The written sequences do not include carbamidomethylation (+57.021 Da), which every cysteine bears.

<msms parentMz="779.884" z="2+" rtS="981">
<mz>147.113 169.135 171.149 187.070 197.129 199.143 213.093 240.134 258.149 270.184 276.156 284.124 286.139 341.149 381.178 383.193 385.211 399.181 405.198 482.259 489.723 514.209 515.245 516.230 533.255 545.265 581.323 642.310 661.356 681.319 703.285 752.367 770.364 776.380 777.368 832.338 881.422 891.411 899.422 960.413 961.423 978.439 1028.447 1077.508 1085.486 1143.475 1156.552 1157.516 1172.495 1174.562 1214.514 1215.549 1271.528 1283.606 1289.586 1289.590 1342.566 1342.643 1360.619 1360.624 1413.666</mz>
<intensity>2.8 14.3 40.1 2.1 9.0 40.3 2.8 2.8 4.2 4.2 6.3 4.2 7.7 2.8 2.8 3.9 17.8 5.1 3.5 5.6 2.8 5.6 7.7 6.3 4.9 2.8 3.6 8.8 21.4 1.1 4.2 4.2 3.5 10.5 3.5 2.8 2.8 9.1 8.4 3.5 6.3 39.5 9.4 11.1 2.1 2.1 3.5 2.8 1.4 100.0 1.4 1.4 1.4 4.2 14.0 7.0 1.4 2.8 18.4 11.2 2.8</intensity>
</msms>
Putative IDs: {"VVADPVSDDKQEEK": 0.99}
PTMs: none
Share of listed intensity explained: 79%
Bond coverage: 12 of 13
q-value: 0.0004
Protein match: Plasma membrane intrinsic polypeptide (LOC101488235, Q9SMK5)
Organism: Cicer arietinum
Measured neutral mass: 1557.753 Da
Residues whose order the peaks leave open: none
Fragment annotation: y1 147.113 | internal-PV-CO 169.135 | a2 171.149 | internal-AD 187.070 | internal-PV 197.129 | b2 199.143 | y2-H2O 258.149 | b3 270.184 | y2 276.156 | internal-ADP 284.124 | internal-VAD 286.139 | internal-VADP 383.193 | b4 385.211 | y3 405.198 | b5 482.259 | y8²⁺ 489.723 | y4-H2O 515.245 | y4-NH3 516.230 | y4 533.255 | b6 581.323 | b12²⁺ 642.310 | y5 661.356 | y6 776.380 | y7 891.411 | y8-NH3 961.423 | y8 978.439 | y9 1077.508 | y10-H2O 1156.552 | y10 1174.562 | b12 1283.606 | y11 1289.586 | y12 1360.624

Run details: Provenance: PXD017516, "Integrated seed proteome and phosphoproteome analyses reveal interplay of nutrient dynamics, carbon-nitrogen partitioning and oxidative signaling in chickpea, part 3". The biological material was derived from Cicer arietinum. Protein digestion was performed with trypsin. Note that the instrument was TripleTOF 6600.